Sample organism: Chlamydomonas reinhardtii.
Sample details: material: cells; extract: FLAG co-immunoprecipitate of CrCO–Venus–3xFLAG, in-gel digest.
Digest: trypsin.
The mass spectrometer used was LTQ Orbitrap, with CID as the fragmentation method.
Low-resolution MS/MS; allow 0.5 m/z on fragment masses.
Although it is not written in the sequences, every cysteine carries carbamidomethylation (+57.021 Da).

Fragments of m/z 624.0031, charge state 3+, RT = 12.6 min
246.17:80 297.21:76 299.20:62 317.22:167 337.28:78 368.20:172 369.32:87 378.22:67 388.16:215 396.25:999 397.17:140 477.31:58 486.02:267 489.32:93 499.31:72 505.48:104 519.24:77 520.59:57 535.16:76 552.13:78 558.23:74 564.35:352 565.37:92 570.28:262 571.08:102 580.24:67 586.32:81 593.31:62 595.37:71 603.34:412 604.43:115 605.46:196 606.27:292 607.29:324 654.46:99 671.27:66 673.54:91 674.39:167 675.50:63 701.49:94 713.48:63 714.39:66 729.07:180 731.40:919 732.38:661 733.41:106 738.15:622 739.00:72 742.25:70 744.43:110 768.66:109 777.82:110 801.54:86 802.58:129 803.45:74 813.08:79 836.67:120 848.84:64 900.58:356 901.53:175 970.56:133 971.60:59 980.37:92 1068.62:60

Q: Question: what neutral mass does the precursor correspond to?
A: Using (m/z − 1.00728) × 3, the mass is 1868.987 Da.

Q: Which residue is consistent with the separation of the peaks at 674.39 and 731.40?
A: The gap is 57.01, which matches glycine (G), residue mass 57.02.

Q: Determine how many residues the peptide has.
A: Length: 22 residues.

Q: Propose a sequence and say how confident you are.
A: GAAPVPAPAPAPAAGANTAAAR
Probability correct: 99%

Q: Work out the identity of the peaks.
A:
- b5, 396.25
- y8, 731.40
- y17(2+), 738.15
- y6, 603.34
- b11, 900.58
- b7, 564.35
- y11(2+), 486.02
- b14(2+) or y13(2+), 570.28
- y4, 388.16
- y14(2+), 605.46
- y17-H2O(2+), 729.07
- b11 M+1, 901.53
- y7, 674.39
- y3, 317.22
- b5 M+1, 397.17
- y11, 970.56
- y9, 802.58
- y6 M+1, 604.43
- b19-H2O(2+), 768.66
- y5, 489.32
- b7 M+1, 565.37
- y6-NH3, 586.32
- y2, 246.17
- b20(2+), 813.08
- b4, 297.21
- y9 M+1, 803.45
- b12(2+), 499.31
- b5-H2O, 378.22
- y7 M+1, 675.50
- y8-H2O, 713.48
- y3-H2O, 299.20
- b13, 1068.62
- y11 M+1, 971.60

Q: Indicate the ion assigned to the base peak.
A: m/z: 396.25 | Ion: b5 | Description: the first 5 residues (GAAPV), charge 1+

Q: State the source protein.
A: Sfi1 spindle body domain-containing protein (CHLRE_04g215800v5, A0A2K3DTQ9), residues 2166 to 2187.

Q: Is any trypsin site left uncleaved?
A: Missed sites: 0.

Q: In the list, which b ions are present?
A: b4, b5, b7, b11, b12, b13 and b20.